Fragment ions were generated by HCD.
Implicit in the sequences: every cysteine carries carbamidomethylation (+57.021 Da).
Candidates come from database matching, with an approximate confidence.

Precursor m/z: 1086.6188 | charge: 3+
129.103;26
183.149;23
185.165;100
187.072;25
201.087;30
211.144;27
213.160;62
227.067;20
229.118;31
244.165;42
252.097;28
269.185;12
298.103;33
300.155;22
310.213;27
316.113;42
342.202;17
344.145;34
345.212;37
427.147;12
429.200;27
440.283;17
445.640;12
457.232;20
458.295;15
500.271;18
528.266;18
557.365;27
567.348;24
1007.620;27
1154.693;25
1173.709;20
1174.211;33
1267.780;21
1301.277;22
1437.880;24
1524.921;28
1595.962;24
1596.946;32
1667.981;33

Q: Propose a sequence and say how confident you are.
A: LVEDAEGPTPLVSGLLAASGLLFTHLVVLTPK [near certain]

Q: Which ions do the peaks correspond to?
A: 185.165 = a2 | 213.160 = b2 | 316.113 = int(EDA) | 244.165 = y2 | 345.212 = y3 | 344.145 = int(VED) | 298.103 = int(EDA-H2O) | 1174.211 = y23(2+) M+1 | 229.118 = int(VE) | 201.087 = int(AE) | 1524.921 = y14 | 211.144 = int(PL) | 1007.620 = y9 | 557.365 = y5 | 310.213 = int(PLV) | 129.103 = y1-H2O | 1154.693 = y10 | 187.072 = int(DA) | 1437.880 = y13 | 567.348 = int(PLVSGL) | 1595.962 = y15 | 183.149 = int(PL-CO) | 1301.277 = y26(2+) | 1267.780 = y11 | 1173.709 = y23(2+) | 457.232 = b4 | 528.266 = b5 | 500.271 = a5 | 440.283 = y4-H2O | 342.202 = b3 | 458.295 = y4

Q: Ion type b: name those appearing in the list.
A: b2, b3, b4 and b5.

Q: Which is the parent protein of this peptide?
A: Galactosylgalactosylxylosylprotein 3-beta-glucuronosyltransferase 3 (B3GAT3, O94766), residues 110 to 141.